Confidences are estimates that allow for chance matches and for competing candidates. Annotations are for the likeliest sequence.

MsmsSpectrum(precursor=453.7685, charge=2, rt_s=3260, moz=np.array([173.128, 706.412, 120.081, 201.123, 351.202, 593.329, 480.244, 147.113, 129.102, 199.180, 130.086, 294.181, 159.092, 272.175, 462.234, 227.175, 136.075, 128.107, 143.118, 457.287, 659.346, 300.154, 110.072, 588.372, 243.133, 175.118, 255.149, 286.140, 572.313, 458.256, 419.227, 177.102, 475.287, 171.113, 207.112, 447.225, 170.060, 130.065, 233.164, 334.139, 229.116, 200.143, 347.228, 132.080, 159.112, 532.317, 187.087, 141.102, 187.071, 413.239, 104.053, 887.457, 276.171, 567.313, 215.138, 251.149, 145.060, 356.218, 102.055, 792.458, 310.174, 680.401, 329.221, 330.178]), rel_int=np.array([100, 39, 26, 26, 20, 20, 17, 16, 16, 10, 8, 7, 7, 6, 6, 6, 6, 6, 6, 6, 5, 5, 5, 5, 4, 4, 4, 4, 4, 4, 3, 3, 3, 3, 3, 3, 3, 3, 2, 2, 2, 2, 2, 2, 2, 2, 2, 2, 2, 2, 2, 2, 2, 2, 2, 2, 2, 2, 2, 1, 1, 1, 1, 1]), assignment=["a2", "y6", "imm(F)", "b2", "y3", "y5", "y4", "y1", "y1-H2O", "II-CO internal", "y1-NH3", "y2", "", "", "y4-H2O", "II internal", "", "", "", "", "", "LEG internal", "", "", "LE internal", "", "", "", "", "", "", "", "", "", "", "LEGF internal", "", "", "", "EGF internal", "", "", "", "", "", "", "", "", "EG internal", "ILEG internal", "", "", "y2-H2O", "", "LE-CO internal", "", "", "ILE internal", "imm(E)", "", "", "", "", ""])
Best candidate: SIILEGFK (prob. 99%)
Mods: none | Formula: C43H71N9O12 | Mass error: +0.3 ppm | Intensity explained: 73% | Protein's organism: Homo sapiens | Neutral mass: 905.522 Da | Order taken from the database: S1-I2

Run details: The biological source of the sample is Homo sapiens. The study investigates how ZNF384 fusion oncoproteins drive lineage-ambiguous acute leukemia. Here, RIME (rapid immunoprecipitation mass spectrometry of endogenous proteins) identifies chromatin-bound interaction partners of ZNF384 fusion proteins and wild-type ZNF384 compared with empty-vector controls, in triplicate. Sample details: extract: RIME chromatin immunoprecipitation. Proteins were digested with trypsin. Acquired on Q Exactive with HCD.